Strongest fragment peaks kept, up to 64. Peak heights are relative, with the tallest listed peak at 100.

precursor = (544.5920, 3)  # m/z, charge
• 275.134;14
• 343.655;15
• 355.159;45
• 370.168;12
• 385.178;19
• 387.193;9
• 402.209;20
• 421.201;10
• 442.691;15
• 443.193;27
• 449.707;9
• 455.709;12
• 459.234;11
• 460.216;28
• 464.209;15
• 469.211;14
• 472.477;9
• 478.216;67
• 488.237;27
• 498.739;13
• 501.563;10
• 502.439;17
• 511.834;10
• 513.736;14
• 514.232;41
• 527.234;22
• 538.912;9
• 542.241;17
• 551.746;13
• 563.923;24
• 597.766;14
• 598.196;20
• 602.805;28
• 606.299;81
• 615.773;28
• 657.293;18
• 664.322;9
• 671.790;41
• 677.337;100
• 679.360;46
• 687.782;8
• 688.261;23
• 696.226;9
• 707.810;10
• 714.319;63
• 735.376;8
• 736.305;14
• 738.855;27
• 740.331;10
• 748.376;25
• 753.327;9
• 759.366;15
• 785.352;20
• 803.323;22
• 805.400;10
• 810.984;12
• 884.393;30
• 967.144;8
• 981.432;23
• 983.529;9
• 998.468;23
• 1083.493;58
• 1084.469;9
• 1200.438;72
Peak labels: 402.209 y4; 606.299 y6 +GF; 677.337 y7 +A; 748.376 y8 +A; 805.400 y9 +G; 488.237 y11++ +GP(ox); 657.293 b7; 714.319 b8 +G; 884.393 b10 +P(ox)G; 442.691 b10++; 478.216 b11++ +A; 513.736 b12++ +A; 1083.493 b13 +G; 542.241 b13++; 615.773 b14++ +F; 385.178 y4-NH3; 469.211 b5-H2O; 538.912 precursor-NH3+++
Candidate: GERGSP(ox)GGP(ox)GAAGFP(ox)GGR - very weak, 35%
Measured neutral mass: 1630.754 Da

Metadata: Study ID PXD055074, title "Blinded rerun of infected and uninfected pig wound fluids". Organism: Sus scrofa domesticus. Experimental condition: material: wound fluid from dressing; time: 24 hours post infection (day 1); extract: endogenous peptides (30 kDa filtrate). Protein cleavage by trypsin. Source instrument: timsTOF HT.